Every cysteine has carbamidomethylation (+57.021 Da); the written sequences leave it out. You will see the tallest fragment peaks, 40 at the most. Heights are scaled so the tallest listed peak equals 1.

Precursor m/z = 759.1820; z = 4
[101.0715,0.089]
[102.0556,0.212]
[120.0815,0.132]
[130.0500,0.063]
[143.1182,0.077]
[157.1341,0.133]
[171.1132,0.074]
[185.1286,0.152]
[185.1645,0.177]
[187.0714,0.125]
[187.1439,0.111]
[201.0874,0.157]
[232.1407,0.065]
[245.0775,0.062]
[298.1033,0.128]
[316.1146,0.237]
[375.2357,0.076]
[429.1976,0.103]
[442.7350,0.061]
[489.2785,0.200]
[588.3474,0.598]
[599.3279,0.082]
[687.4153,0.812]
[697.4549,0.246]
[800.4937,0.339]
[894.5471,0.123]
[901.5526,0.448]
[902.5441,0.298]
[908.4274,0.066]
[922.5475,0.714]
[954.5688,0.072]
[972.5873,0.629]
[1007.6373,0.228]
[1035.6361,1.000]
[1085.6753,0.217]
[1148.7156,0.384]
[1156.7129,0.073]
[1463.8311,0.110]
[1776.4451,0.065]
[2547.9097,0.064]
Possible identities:
1. VAQSGRPLLIIAEDVEGEALATLVVNSLR (high)
PTMs: none; Chemical formula: C133H229N37O43; Calculated monoisotopic mass: 3032.6870 Da; Explained intensity: 84%; Backbone bonds with an ion: 15 of 28; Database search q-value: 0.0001
Ion assignments: 101.0715 [immonium Q] | 102.0556 [immonium E] | 143.1182 [a2] | 157.1341 [internal IA-CO] | 171.1132 [b2] | 185.1286 [internal IA] | 187.0714 [internal EG] | 201.0874 [internal AE] | 245.0775 [internal ED] | 298.1033 [internal AED-H2O] | 316.1146 [internal AED] | 375.2357 [y3] | 429.1976 [internal IAED] | 489.2785 [y4] | 588.3474 [y5] | 599.3279 [b6] | 687.4153 [y6] | 800.4937 [y7] | 901.5526 [y8] | 922.5475 [b9] | 954.5688 [y9-H2O] | 972.5873 [y9] | 1007.6373 [a10] | 1035.6361 [b10] | 1085.6753 [y10] | 1148.7156 [b11] | 1156.7129 [y11] | 1463.8311 [b14]

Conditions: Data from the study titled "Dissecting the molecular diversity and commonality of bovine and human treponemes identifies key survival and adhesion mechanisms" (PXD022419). Experimental condition: organism: Treponema sp. T19; material: cell pellet. Digestion protease: trypsin. The experiment used Q Exactive as its mass spectrometer.